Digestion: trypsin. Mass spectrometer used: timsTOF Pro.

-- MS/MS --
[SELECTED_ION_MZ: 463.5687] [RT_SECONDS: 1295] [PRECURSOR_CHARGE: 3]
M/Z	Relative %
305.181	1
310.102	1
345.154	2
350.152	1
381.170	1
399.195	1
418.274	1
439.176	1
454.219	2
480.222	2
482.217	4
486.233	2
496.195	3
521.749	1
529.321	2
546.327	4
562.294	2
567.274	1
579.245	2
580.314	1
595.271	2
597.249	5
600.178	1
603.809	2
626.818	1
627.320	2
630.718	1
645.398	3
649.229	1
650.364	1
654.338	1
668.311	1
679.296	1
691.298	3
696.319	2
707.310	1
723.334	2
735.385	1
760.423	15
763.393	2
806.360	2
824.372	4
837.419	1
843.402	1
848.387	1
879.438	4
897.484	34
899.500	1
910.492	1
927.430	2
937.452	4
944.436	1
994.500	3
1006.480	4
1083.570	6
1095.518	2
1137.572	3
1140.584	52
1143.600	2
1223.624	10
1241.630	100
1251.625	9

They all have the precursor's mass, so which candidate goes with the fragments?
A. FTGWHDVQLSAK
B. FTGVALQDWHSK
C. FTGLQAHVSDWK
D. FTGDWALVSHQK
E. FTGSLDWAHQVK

FTGWHDVQLSAK (A). The number of matched b and y ions is 9 for A, 3 for B, 3 for C, 3 for D and 3 for E.

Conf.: firm, 99%
What each peak is: 305.181 y3 | 381.170 internal GWH | 418.274 y4 | 439.176 internal WHD | 480.222 internal HDVQ | 482.217 internal TGWH | 496.195 internal GWHD | 546.327 y5 | 645.398 y6 | 760.423 y7 | 897.484 y8 | 1083.570 y9 | 1140.584 y10 | 1223.624 y11-H2O | 1241.630 y11